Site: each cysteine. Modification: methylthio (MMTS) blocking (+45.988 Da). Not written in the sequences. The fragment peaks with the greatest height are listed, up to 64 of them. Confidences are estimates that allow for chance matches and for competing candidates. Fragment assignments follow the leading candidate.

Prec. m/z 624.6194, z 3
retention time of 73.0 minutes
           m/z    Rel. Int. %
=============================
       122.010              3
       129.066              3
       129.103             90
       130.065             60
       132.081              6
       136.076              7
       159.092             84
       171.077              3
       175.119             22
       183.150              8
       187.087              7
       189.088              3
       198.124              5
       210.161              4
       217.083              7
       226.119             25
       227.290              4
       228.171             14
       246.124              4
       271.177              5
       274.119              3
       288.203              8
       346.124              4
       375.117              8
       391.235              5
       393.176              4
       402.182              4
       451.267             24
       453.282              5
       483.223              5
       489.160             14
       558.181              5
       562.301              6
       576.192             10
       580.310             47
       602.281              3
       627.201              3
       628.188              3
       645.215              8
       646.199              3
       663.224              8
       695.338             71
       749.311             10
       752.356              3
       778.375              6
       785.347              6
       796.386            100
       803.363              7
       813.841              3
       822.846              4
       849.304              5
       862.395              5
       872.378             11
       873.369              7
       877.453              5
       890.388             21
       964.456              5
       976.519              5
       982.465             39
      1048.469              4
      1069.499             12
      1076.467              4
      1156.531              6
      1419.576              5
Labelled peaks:
175.12,y1 +R
288.20,y2 +I
451.27,y3 +Y
580.31,y4 +E
695.34,y5 +D
796.39,y6 +T
982.47,y7 +W
1069.50,y8 +S
1156.53,y9 +S
1419.58,y11 +CN
822.85,y13 2+ +PQ
872.38,y14 2+ +V
228.17,b2 +KV
453.28,b4 +PQ
602.28,b5 +C
803.36,b7 +NS
402.18,b7 2+
890.39,b8 +S
1076.47,b9 +W
271.18,y2-NH3
562.30,y4-H2O
778.38,y6-H2O
964.46,y7-H2O
483.22,y7-NH3 2+
813.84,y13-H2O 2+
210.16,b2-H2O
785.35,b7-H2O
393.18,b7-H2O 2+
873.37,b8-NH3
862.40,a8
1048.47,a9
189.09,TD-CO internal
198.12,PQ-CO internal
217.08,TD internal
226.12,PQ internal
246.12,SW-CO internal
274.12,SW internal
346.12,TDE internal
375.12,PQC internal
489.16,PQCN internal
576.19,PQCNS internal
663.22,PQCNSS internal
136.08,Y immonium
159.09,W immonium
Match: KVPQCNSSWTDEYIR [0.99]
Molecular formula: C80H122N22O26S2
Precursor mass error: +1.2 ppm
Share of listed intensity explained: 73%
Backbone bonds with an ion: 13 of 14
Order taken from the database: P3-Q4

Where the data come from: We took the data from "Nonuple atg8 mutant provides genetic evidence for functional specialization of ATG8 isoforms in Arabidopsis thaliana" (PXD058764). Biological source: Arabidopsis thaliana. Sample details: strain: Col-0; material: seedlings, 7-day-old; extract: streptavidin pull-down of biotinylated proteins, on-bead trypsin digest. For digestion, trypsin was used. Acquisition details: instrument Orbitrap Exploris 480, fragmentation HCD.